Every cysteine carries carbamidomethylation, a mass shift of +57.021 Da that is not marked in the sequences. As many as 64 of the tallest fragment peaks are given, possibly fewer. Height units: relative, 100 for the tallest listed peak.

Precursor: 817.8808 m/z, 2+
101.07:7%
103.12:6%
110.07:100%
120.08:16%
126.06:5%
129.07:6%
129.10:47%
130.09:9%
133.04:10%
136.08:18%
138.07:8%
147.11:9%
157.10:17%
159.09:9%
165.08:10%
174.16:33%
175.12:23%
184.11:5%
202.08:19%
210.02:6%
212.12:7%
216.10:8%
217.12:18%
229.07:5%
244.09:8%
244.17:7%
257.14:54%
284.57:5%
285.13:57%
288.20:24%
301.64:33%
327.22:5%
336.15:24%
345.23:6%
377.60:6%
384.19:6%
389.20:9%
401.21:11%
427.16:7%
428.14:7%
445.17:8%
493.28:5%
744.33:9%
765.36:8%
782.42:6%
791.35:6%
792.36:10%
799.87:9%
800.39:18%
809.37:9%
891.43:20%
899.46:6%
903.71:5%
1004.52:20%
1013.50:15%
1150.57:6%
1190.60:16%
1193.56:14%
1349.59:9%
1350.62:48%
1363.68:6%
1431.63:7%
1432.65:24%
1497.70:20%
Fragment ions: 175.12 = y1 +R, 401.21 = y3 +PE, 792.36 = y6 +NNY, 891.43 = y7 +V, 1004.52 = y8 +I, 1190.60 = y9 +W, 1350.62 = y10 +C, 1497.70 = y11 +F, 285.13 = b2 +HF, 445.17 = b3 +C, 744.33 = b5 +WI, 384.19 = y3-NH3, 427.16 = b3-H2O, 257.14 = a2, 809.37 = parent-NH3 2+, 110.07 = immonium H, 120.08 = immonium F, 133.04 = immonium C(cam), 136.08 = immonium Y, 159.09 = immonium W
Sequence: HFCWIVNNYPER
Match confidence: near certain, 99%
Elemental formula: C75H103N21O19S | Precursor mass error: +0.7 ppm | Share of listed intensity explained: 48% | Backbone bonds with an ion: 8 of 11

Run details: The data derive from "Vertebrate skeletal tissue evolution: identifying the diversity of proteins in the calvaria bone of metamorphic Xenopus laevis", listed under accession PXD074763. Origin (species): Xenopus laevis. Experimental condition: material: calvaria bone (frontoparietal); time: stage NF60 (metamorphic tadpole). The peptides result from digestion with trypsin. Fragmentation was carried out by HCD, with Q Exactive HF-X as the instrument.